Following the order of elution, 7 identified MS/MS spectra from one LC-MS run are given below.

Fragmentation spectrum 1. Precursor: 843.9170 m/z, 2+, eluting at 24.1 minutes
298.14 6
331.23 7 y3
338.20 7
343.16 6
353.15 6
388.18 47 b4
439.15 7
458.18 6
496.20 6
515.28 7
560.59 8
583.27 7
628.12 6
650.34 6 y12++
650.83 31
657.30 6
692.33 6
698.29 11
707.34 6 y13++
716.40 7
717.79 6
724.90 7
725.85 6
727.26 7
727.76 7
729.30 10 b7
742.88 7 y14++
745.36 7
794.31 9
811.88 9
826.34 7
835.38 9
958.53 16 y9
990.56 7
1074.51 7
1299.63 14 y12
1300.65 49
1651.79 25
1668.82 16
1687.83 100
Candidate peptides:
1. TTANPEDNQSNAILAK	highly likely, 90%
Calculated mass: 1685.8220 Da; Error: -1.5 ppm; Observed mass: 1685.819 Da; Residues whose order the peaks leave open: P5-D7, N8-I13, L14-K16

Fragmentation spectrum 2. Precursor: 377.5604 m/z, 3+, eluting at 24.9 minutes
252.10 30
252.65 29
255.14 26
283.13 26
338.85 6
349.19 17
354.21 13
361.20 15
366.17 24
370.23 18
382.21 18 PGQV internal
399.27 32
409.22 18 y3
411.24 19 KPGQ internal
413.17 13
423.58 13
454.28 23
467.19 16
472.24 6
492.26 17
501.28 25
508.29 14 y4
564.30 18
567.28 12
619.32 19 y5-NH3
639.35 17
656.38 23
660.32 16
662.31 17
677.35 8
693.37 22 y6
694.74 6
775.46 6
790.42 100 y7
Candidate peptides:
1. IVKPGQVFSR	highly likely, 90%
Calculated mass: 1129.6608 Da; Error: -1.2 ppm; Observed mass: 1129.659 Da; Residues whose order the peaks leave open: I1-K3, G5-Q6, F8-R10

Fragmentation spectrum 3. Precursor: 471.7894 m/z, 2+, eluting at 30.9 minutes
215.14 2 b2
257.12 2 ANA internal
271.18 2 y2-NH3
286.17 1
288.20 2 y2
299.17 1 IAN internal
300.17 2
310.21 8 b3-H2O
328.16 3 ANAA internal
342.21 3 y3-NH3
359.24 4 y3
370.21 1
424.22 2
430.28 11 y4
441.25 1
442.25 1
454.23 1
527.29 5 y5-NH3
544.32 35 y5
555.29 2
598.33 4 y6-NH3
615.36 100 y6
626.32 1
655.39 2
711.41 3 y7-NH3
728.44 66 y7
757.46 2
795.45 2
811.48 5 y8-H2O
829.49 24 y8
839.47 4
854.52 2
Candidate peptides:
1. LTIANAALR	almost certain, 99%
Calculated mass: 941.5658 Da; Error: -1.7 ppm; Observed mass: 941.564 Da; Residues whose order the peaks leave open: L8-R9

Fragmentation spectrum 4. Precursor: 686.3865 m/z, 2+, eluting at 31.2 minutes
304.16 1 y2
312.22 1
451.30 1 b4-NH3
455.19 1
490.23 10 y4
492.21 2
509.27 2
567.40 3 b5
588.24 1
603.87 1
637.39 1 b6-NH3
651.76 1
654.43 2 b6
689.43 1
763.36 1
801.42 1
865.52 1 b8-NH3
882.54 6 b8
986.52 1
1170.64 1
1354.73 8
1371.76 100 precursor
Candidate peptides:
1. RLVVVSLDGEER	highly likely, 90%
Calculated mass: 1370.7518 Da; Error: +4.9 ppm; Observed mass: 1370.758 Da; Residues whose order the peaks leave open: R1-V5, L7-D8, G9-E10, E11-R12

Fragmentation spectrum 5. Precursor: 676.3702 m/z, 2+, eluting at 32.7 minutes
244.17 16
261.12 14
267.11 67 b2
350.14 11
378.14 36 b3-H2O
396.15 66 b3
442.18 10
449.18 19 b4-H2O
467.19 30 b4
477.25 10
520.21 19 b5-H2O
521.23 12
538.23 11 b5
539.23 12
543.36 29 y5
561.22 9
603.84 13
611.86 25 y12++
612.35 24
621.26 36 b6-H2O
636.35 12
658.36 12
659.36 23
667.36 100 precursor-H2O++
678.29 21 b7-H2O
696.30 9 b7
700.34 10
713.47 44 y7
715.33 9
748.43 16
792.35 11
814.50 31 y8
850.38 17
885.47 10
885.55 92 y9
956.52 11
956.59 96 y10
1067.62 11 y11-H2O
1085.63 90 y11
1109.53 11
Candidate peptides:
1. EHEAATGLALAIR	almost certain, 99%
Calculated mass: 1350.7256 Da; Error: +0.2 ppm; Observed mass: 1350.726 Da; Residues whose order the peaks leave open: A9-R13

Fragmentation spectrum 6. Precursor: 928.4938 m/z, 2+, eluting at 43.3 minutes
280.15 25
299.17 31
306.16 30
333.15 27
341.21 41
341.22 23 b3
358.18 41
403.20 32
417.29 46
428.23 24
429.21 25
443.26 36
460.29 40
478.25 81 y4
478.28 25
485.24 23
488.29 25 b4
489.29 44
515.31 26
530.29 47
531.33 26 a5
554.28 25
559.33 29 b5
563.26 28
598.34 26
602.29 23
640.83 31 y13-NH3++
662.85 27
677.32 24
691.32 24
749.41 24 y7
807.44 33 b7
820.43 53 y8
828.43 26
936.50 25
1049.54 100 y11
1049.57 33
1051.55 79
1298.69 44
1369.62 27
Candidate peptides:
1. LLNFATFGATAATVTETK	highly likely, 90%
Calculated mass: 1854.9727 Da; Error: +0.2 ppm; Observed mass: 1854.973 Da; Residues whose order the peaks leave open: L1-N3, T6-F7, G8-T10, A12-V14, T15-K18

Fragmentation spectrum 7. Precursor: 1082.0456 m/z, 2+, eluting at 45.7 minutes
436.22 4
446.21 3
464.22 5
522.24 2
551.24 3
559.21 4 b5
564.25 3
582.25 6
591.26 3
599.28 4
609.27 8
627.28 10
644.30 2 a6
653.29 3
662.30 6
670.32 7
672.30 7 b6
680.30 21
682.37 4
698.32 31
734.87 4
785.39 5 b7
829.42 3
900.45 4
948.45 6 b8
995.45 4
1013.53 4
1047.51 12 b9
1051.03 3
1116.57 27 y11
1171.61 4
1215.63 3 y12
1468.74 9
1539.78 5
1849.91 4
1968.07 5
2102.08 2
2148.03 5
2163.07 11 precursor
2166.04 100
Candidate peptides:
1. AGDEWILYVPPALGYGAQDK	highly likely, 90%
Calculated mass: 2162.0684 Da; Error: +3.8 ppm; Observed mass: 2162.077 Da; Residues whose order the peaks leave open: A1-W5, P10-K20

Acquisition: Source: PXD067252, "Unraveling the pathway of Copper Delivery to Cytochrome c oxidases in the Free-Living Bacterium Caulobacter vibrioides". This one is from Caulobacter vibrioides NA1000. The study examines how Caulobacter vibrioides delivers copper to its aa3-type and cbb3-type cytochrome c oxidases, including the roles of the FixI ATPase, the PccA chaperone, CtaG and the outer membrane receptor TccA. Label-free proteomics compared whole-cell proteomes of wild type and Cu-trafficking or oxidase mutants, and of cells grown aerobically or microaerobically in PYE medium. Sample conditions: strain: NA1000; material: whole cells. enzyme=trypsin. Acquisition was done on timsTOF Pro.